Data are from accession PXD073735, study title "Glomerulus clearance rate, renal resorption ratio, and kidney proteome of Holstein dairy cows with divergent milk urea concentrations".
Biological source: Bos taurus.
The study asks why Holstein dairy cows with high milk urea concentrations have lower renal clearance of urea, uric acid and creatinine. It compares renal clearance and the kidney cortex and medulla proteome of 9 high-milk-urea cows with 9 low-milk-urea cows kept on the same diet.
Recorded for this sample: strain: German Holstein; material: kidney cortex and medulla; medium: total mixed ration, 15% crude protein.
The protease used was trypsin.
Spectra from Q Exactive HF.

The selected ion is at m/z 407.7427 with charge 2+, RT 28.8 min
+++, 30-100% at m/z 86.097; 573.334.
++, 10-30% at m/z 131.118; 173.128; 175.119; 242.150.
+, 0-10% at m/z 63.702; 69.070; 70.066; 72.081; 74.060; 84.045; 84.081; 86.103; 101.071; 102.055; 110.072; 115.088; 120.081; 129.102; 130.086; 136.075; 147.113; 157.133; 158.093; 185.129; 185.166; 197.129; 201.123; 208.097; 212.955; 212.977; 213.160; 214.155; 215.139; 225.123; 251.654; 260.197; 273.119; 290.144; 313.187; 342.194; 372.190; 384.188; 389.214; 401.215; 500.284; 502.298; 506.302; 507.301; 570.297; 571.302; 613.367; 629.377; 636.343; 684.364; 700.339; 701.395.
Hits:
- LQALVDR: 99%
Modified residues: none
Mass error: -0.0 ppm
Intensity explained: 68%
Explained peaks: 86.10 -> imm(L/I); 573.33 -> y5; 242.15 -> b2; 175.12 -> y1; 342.19 -> y6-H2O(2+); 502.30 -> y4; 72.08 -> imm(V); 225.12 -> b2-NH3; 389.21 -> y3; 684.36 -> y6-NH3; 157.13 -> internal-AL-CO; 313.19 -> b3; 290.14 -> y2; 701.40 -> y6; 185.13 -> internal-AL; 84.05 -> imm(Q-NH3); 101.07 -> imm(Q); 214.16 -> a2; 273.12 -> y2-NH3; 185.17 -> internal-LV-CO; 372.19 -> y3-NH3; 251.65 -> y4(2+); 213.16 -> internal-LV; 158.09 -> y1-NH3